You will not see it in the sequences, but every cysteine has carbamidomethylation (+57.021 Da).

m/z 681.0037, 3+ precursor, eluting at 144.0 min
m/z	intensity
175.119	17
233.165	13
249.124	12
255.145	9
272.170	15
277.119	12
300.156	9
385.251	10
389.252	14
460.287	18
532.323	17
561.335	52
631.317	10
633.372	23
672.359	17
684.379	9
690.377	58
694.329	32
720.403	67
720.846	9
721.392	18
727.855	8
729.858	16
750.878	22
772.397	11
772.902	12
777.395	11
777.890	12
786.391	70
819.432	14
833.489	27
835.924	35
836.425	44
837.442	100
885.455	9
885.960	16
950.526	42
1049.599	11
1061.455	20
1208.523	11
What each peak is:
175.119	y1 +R
272.170	y2 +P
385.251	y3 +L
532.323	y4 +F
633.372	y5 +T
720.403	y6 +S
833.489	y7 +L
631.317	b5
1061.455	b9
1208.523	b10 +F
255.145	y2-NH3
Peptide: QNLFQEADDFLSTFLPR (99%)
Molecular formula: C93H137N23O29
Calculated monoisotopic mass: 2039.9953 Da
Share of listed intensity explained: 24%
Bonds covered: 9 of 16
From protein: Proteasome activator complex subunit 2 (Psme2, G3HDE3)
Protein positions: 22-38
Measured neutral mass: 2039.989 Da
Order not shown by the fragments: Q1-Q5, E6-D9
Probable second peptide in the scan: VKEDEDDKTVLDLAVVLFETATLR, 4+, precursor 680.61. Ions: y3 389.252, y4 460.287, y5 561.335, y6 690.377, y7 837.442, y8 950.526, y9 1049.599

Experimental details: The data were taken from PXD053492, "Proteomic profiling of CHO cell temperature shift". The sample was prepared from Cricetulus griseus. Sample conditions: strain: CHO-K1 (monoclonal antibody producing); material: cells; medium: SFM-II; treatment: temperature shift to 31 °C. The protease here was trypsin. Run on Orbitrap Eclipse, fragmented with HCD.